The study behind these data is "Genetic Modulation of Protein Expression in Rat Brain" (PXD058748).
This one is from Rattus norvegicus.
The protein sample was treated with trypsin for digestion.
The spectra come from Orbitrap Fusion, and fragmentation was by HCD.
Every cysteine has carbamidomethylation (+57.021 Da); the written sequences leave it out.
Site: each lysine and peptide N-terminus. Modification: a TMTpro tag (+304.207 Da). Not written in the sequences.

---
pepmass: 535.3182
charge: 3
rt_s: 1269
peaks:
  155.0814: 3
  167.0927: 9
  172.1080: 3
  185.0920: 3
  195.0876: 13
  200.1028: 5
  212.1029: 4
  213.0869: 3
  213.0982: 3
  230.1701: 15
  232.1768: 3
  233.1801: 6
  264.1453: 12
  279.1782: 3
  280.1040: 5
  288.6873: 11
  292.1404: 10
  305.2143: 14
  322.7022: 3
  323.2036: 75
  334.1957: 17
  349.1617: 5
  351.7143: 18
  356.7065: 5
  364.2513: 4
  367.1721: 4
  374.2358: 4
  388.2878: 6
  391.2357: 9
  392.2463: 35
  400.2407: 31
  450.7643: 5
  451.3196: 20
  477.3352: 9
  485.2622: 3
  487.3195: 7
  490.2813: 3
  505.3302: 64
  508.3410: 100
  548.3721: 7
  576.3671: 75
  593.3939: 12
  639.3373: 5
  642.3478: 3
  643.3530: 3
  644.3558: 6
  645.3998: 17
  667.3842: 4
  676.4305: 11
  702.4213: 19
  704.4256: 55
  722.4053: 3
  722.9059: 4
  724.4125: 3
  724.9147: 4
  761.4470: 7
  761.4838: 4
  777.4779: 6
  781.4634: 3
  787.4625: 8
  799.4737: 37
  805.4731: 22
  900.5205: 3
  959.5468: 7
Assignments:
ion	m/z
internal-PG	155.0814
internal-GH-28	167.0927
internal-AQ-28	172.1080
internal-GH	195.0876
internal-AQ	200.1028
internal-PGH	292.1404
cleaved tag	305.2143
y3(2+)	323.2036
internal-PGHG	349.1617
y4(2+)	351.7143
a1	364.2513
b1	392.2463
y5(2+)	400.2407
y6(2+)	450.7643
y1	451.3196
a2	477.3352
b2-18	487.3195
b2	505.3302
y2	508.3410
a3	548.3721
b3	576.3671
y3	645.3998
a4	676.4305
y4	702.4213
b4	704.4256
a5	777.4779
b5-18	787.4625
y5	799.4737
b5	805.4731
y6	900.5205
b7	959.5468
Suggested sequence: SLAQTPGHGK
P(correct): 0.99
Modified residues: only the fixed ones
Molecular formula: C58[13C]14H120N16[15N]4O20
Calculated monoisotopic mass: 1602.9339 Da
Error: -0.7 ppm
Matched intensity: 79%
Cleavages seen: 9 of 9
Protein: Protein piccolo (Pclo, Q9JKS6)
Species: Rattus norvegicus
Stretches of unproven order: none